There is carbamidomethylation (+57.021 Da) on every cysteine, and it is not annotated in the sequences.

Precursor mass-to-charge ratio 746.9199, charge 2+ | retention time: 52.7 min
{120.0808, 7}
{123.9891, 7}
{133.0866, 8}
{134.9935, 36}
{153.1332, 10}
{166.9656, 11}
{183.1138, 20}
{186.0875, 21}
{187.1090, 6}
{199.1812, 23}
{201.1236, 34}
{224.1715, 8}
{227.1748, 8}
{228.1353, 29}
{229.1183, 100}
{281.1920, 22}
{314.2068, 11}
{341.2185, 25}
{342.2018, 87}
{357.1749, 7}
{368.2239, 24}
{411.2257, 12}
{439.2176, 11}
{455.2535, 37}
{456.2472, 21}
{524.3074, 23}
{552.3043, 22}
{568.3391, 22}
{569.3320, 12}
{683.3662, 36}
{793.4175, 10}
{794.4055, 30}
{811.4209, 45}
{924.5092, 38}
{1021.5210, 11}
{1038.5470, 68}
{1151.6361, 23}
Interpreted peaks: b2 (229.1183); b3 (342.2018); y10 (1038.5470); y8 (811.4209); y9 (924.5092); y5 (455.2535); y7 (683.3662); a2 (201.1236); y8-NH3 (794.4055); internal-LN (228.1353); internal-LLN (341.2185); y4 (368.2239); y11 (1151.6361); internal-LL-CO (199.1812); y3 (281.1920); b5-NH3 (552.3043); y6 (568.3391); internal-DLLN (456.2472); b5 (569.3320); y10-NH3 (1021.5210); a3 (314.2068); y8-H2O (793.4175); y1 (153.1332); internal-LL (227.1748); y2 (224.1715); internal-LQD (357.1749)
Peptide matches:
1) IDLLNLQDLSSGAK[+6.0201] (confidence 99%)
Mods: a heavy SILAC label on K14
Molecular formula: C58[13C]6H111N17O23
Calculated monoisotopic mass: 1491.8240 Da
Precursor mass error: +0.8 ppm
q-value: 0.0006
Precursor neutral mass: 1491.825 Da

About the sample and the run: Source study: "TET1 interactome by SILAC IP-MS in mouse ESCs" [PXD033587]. Sample from Mus musculus. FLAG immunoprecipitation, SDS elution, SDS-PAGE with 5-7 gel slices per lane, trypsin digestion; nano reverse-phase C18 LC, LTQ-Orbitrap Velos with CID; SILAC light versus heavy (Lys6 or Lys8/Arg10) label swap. The sample: material: embryonic stem cells; silac mix: Tet1 FLAG IP (light) vs empty vector IP (heavy). The enzyme used for digestion was trypsin. The peptide ions were fragmented by HCD; the mass spectrometer was LTQ Orbitrap Velos.